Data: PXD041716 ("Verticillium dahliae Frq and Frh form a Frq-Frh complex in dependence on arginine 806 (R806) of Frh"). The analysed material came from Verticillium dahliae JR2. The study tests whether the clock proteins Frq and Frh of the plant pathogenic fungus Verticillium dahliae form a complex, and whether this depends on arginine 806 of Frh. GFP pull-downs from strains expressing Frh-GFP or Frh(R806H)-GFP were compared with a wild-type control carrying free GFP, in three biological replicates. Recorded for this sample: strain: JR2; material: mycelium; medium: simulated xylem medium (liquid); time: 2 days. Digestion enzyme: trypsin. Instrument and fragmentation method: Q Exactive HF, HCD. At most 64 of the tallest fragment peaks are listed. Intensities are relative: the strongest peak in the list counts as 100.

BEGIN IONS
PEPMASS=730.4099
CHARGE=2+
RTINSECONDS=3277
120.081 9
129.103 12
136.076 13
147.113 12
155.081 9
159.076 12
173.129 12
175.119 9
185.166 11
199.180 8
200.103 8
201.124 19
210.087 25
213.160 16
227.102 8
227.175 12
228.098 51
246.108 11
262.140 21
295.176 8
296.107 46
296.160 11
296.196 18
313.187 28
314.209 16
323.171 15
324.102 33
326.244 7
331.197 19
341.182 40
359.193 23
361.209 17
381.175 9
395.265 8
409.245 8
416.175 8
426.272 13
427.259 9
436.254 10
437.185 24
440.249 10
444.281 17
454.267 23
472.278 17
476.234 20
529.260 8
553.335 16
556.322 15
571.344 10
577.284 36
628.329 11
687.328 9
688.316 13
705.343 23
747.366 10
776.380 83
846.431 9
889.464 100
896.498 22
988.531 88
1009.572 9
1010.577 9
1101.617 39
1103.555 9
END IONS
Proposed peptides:
1. GTSLLVLAQTDVDK, 0.99
Mods: none; Molecular formula: C63H110N16O23; Theoretical neutral mass: 1458.7930 Da; Explained intensity: 70%; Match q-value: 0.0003
Interpreted peaks: 129.103: y1-H2O | 147.113: y1 | 159.076: b2 | 173.129: int SL-CO | 185.166: int LV-CO | 199.180: int LL-CO | 200.103: int AQ | 201.124: int SL | 213.160: int LV | 227.175: int LL | 228.098: b3-H2O | 246.108: b3 | 262.140: y2 | 296.196: int SLL-H2O | 313.187: int LAQ | 314.209: int SLL | 326.244: int LLV | 331.197: a4 | 341.182: b4-H2O | 359.193: b4 | 361.209: y3 | 416.175: int AQTD | 444.281: a5 | 454.267: b5-H2O | 472.278: b5 | 476.234: y4 | 553.335: b6-H2O | 571.344: b6 | 577.284: y5 | 687.328: y6-H2O | 688.316: y6-NH3 | 705.343: y6 | 776.380: y7 | 889.464: y8 | 988.531: y9 | 1101.617: y10